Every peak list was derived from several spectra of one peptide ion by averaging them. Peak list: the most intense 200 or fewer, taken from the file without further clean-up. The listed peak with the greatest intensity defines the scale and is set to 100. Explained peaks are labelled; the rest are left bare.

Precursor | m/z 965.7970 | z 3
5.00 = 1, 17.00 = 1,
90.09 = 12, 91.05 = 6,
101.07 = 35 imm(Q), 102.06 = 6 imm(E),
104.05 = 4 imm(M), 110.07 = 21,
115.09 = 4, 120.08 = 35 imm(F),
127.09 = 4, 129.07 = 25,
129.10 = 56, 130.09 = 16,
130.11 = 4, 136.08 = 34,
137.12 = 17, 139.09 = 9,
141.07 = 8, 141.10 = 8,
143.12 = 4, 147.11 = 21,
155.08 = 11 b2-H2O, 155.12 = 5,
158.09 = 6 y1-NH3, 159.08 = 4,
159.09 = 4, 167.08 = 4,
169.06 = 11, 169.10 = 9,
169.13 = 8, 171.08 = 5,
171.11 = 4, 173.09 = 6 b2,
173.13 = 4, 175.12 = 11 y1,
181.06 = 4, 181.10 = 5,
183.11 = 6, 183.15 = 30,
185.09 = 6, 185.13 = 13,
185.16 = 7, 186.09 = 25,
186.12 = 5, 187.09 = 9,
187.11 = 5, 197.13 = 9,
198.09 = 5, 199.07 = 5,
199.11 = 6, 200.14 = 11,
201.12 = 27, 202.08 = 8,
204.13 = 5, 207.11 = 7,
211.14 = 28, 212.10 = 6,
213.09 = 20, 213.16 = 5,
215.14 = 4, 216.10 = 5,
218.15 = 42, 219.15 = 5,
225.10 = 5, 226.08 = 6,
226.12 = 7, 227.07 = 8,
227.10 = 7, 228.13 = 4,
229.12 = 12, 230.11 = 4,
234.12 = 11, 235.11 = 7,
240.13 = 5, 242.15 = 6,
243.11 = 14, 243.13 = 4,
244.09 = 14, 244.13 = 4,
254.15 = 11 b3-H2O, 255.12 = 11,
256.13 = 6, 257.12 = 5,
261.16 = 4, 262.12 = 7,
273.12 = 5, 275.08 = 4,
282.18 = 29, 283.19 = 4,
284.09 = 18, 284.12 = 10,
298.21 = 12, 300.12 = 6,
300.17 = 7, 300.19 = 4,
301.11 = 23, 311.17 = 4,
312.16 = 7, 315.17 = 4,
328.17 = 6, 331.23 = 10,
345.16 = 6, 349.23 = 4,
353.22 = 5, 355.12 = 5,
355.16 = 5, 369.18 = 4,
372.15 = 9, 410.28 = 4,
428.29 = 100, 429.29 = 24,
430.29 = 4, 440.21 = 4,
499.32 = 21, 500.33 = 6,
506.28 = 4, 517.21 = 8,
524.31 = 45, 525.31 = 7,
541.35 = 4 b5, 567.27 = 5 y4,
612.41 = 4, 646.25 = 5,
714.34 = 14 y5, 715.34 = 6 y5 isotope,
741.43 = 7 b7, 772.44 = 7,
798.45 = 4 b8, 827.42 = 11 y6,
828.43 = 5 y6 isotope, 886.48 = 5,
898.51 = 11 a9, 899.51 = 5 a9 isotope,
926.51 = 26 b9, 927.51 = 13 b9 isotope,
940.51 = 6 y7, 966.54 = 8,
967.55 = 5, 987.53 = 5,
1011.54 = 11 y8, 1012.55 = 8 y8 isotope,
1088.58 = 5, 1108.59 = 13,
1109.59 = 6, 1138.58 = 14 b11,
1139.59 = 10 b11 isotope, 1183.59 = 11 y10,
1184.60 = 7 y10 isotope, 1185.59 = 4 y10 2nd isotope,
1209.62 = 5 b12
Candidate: ATVIRAEGQPDAAM(+57.02)EDGDALIFMNFR [likely, 65%]; or ATVIRAEGQPDAAME(+57.02)DGDALIFMNFR [long shot, 10%]; or ATVIRAEGQPDAAMED(+57.02)GDALIFMNFR [long shot, 10%]; or ATVIRAEGQPDAAMEDGD(+57.02)ALIFMNFR [long shot, 5%]
The peaks do not settle the modification site.
Protein's organism: Escherichia coli

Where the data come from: The sample is from Escherichia coli. Fragmentation was done with HCD.